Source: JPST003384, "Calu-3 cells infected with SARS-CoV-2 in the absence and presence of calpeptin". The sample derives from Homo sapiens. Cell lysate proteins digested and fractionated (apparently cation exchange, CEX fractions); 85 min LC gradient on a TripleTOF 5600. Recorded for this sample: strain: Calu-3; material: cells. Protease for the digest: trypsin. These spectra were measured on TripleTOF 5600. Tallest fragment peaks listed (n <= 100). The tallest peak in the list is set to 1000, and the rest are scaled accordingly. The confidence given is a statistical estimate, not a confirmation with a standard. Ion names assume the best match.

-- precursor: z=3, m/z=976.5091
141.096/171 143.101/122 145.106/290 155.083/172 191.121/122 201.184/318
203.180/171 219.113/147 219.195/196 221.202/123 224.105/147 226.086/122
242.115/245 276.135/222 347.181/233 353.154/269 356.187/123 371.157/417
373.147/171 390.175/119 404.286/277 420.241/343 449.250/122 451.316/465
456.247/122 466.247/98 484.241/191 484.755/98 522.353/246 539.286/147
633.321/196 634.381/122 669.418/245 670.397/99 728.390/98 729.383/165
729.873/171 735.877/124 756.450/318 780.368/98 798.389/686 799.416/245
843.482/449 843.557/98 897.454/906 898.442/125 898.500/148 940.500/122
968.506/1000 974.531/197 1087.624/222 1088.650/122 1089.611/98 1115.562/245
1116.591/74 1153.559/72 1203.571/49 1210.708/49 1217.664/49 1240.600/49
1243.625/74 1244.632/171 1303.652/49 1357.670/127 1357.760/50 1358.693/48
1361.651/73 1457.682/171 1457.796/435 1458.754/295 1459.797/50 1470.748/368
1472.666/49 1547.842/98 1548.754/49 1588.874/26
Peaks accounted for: 968.506 -> b7+, 897.454 -> b6+, 798.389 -> b5+, 451.316 -> y1+, 843.482 -> y5+, 371.157 -> internal PGSE, 1470.748 -> b11+, 420.241 -> b1+, 756.450 -> y4+, 522.353 -> y2+, 669.418 -> y3+, 242.115 -> internal PGS, 1115.562 -> b8+, 276.135 -> internal FQ, 1087.624 -> y7+, 974.531 -> y6+, 633.321 -> b4-H2O+, 484.241 -> internal PGSEL, 729.383 -> y11++, 219.113 -> internal AF, 1357.670 -> b10+, 940.500 -> a7+, 390.175 -> internal FQN, 780.368 -> b5-H2O+, 1243.625 -> b9+
Peptide: [iTRAQ8plex]-DSGSFVAFQNIPGSELMSSFAK[iTRAQ8plex]
How sure: very strong
Theoretical neutral mass: 2926.4996 Da | Error: +2.0 ppm | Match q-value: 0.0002 | From protein: Lamina-associated polypeptide 2, isoform alpha (TMPO, P42166) | Protein's organism: Homo sapiens | Neutral mass: 2926.505 Da | Order not fixed by the main ion series: S2-F5, P12-E15